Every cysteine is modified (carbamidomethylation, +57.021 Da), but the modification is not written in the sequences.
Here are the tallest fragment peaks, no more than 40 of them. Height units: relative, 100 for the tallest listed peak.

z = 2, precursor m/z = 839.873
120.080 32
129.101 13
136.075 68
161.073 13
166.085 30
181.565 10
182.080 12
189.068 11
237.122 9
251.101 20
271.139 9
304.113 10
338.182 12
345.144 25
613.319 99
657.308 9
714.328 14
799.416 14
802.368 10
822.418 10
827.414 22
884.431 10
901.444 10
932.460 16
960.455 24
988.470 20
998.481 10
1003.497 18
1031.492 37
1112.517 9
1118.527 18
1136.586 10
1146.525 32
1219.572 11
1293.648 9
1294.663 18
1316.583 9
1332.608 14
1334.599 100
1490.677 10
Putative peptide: GMGTSVERAAASTDYY
Confidence in the match: confident
Other candidates: n/a
Modified residues: none
Elemental formula: C70H107N19O27S
Organism: Homo sapiens
Interpreted peaks:
136.075,immonium Y
161.073,a(2)
182.080,y(1)
189.068,b(2)
304.113,internal STD
345.144,y(2)
932.460,a(10)
960.455,b(10)
1003.497,a(11)
1031.492,b(11)
1118.527,b(12)
1219.572,b(13)
1316.583,b(14)-H2O
1332.608,y(12)
1334.599,b(14)
1490.677,y(14)
Likely interfering peptide: GNSRGGGAGLGNNQGSNM(+15.99)GGGM(+15.99)NFGAF, 3+, precursor 840.02. Ions: y(1) 166.085, y(2) 237.122, b(8) 657.308, b(9) 714.328, b(10) 827.414, b(11) 884.431, b(12) 998.481, b(13) 1112.517

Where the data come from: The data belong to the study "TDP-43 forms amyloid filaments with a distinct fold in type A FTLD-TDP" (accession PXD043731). Organism(s): Homo sapiens. Digestion: chymotrypsin. Acquisition: HCD on Orbitrap Eclipse.